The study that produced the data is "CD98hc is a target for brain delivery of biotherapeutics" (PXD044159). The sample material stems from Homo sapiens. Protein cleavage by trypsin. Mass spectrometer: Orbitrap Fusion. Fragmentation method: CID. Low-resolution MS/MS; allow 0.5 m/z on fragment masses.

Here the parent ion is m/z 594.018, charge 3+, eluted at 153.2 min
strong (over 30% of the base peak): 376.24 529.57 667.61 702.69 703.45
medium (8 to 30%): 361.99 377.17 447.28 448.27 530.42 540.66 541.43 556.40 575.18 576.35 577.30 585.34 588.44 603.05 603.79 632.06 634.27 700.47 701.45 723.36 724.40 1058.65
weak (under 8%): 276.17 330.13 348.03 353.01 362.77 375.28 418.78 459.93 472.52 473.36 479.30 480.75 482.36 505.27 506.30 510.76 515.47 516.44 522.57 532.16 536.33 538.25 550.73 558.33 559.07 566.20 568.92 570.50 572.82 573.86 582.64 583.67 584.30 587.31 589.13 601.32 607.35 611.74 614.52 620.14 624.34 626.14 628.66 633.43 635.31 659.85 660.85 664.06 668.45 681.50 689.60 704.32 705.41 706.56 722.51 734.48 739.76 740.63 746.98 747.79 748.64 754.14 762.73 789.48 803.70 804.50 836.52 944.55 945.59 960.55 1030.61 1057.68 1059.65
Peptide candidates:
- [TMT6plex]-QSGVVPFIFQ[Deamidated]AK[TMT6plex] [very strong, 98%]
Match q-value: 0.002
Taxon: Homo sapiens
Precursor neutral mass: 1779.032 Da
Annotated peaks: 376.24 y1 | 377.17 y1 iso1 | 447.28 y2 | 529.57 b8++ | 540.66 y7++ | 558.33 y3-H2O | 576.35 y3 | 577.30 y3 iso1 | 584.30 b4-NH3 | 601.32 b4 | 603.05 b9++ | 667.61 b10++ | 700.47 b5 | 702.69 b11++ | 723.36 y4 | 724.40 y4 iso1 | 836.52 y5 | 944.55 b7 | 1057.68 b8